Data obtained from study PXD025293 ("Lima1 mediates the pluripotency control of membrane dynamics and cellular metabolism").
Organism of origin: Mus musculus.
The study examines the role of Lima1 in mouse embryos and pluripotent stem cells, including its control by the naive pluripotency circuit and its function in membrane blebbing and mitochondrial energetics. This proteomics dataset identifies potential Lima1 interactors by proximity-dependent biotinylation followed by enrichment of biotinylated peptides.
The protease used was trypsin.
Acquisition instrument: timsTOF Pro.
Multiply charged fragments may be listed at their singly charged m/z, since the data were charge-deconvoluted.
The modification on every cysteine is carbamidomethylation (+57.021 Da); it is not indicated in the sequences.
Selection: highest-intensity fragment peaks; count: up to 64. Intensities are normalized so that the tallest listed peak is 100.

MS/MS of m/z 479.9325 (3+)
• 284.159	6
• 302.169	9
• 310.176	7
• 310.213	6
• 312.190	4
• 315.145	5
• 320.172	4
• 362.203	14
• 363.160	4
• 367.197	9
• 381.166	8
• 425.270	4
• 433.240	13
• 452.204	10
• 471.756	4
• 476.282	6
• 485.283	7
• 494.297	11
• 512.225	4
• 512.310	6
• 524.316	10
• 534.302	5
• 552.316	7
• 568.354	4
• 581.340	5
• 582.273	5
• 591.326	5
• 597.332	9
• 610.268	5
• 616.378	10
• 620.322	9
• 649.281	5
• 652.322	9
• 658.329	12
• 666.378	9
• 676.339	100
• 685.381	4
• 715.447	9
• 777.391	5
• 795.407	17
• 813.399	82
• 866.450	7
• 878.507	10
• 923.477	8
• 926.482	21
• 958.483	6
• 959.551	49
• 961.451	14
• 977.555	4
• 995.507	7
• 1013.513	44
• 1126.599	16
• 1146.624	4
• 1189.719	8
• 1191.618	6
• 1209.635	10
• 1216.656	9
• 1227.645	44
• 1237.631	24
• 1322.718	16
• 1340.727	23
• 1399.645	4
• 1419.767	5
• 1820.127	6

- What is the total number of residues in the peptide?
  A total of 14 residues.

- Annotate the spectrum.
  362.20 y4 | 433.24 y5 | 676.34 y7 | 813.40 y8 | 926.48 y9 | 1013.51 y10 | 1126.60 y11 | 1227.65 y12 | 1340.73 y13 | 312.19 b3 | 512.31 b5 | 658.33 y7-H2O | 995.51 y10-H2O | 1209.64 y12-H2O | 1322.72 y13-H2O | 494.30 b5-H2O | 284.16 TLS-H2O internal | 302.17 TLS internal | 315.15 GWA internal | 381.17 HGW internal | 452.20 HGWA internal

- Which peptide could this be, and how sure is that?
  PLTLSLHGWAGTGK
Posterior probability: 0.99
Other candidates: nothing close

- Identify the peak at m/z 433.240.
  The annotation at m/z 433.240 is y5, which stands for the last 5 residues (AGTGK), charge 1+.